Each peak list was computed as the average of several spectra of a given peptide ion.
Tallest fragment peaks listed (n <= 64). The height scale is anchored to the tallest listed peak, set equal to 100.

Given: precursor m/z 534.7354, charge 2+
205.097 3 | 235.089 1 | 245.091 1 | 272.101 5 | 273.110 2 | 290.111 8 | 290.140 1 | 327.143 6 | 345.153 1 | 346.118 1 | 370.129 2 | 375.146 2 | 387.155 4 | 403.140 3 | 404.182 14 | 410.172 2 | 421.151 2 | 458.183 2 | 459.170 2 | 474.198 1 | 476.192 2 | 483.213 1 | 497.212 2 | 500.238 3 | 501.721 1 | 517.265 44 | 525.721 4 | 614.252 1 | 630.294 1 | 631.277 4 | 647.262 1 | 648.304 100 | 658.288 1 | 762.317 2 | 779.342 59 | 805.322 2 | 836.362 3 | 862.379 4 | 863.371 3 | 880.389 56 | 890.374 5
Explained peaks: {"272.101": "b3-18", "273.110": "b3-18 13C", "290.111": "b3", "290.140": "y2", "387.155": "y3-17", "403.140": "b4-18", "404.182": "y3", "421.151": "b4", "474.198": "internal MLND", "497.212": "y8-18^2", "500.238": "y4-17", "517.265": "y4", "525.721": "precursor-18^2", "630.294": "y5-18", "631.277": "y5-17", "647.262": "b6-18", "648.304": "y5", "762.317": "y6-17", "862.379": "y7-18", "863.371": "y7-17", "880.389": "y7"}
Putative peptide: GMTMMLNDR (99%)
Formula: C41H73N13O14S3 | Calculated mass: 1067.4562 Da | Cleavages seen: 6 of 8 | Source protein: Sucrose synthase 2 (SUS1, P49036) | Residues: 194-202 | Species: Zea mays | Order not shown by the fragments: G1-M2, D8-R9

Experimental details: Material from Zea mays was analysed. For these spectra the fragmentation method was CID.